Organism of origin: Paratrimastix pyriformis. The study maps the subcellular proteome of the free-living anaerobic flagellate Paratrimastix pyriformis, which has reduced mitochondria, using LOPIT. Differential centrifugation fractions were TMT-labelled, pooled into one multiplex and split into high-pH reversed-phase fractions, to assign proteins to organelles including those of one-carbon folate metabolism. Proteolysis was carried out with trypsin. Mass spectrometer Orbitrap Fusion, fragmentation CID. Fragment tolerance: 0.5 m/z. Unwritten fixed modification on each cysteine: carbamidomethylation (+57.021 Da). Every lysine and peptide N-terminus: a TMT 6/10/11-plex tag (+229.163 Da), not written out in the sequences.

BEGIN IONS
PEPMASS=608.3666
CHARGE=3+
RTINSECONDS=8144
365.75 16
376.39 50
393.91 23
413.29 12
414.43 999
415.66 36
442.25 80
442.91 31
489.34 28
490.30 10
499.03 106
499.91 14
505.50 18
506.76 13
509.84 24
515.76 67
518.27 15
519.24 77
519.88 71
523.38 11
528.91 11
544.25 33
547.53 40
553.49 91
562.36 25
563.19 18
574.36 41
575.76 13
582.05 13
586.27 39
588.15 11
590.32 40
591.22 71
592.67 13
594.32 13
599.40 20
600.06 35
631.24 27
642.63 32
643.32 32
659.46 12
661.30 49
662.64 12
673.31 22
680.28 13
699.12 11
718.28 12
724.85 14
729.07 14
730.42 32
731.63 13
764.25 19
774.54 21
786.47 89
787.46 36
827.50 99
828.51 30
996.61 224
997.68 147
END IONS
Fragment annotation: y1 +K (376.39), y2 +W (562.36), y4 +PA (730.42), y5 +P (827.50), y5++ (414.43), y7++ +PI (519.24), b3 +NSI (544.25), b4 +E (673.31), b5 +I (786.47), b6++ +P (442.25), b7 +I (996.61), b7++ (499.03), b8++ +P (547.53), b5 M+1 (787.46), y5 M+1 (828.51), b7 M+1 (997.68)
Suggested sequence: NSIEIPIPPAWK
Assignment confidence: 0.99
Next best: none
Modified residues: only the fixed ones | Precursor mass error: +1.2 ppm | Bonds covered: 8 of 11 | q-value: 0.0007 | Organism: Paratrimastix pyriformis | Precursor neutral mass: 1822.078 Da | Order taken from the database: N1-I3, P9-A10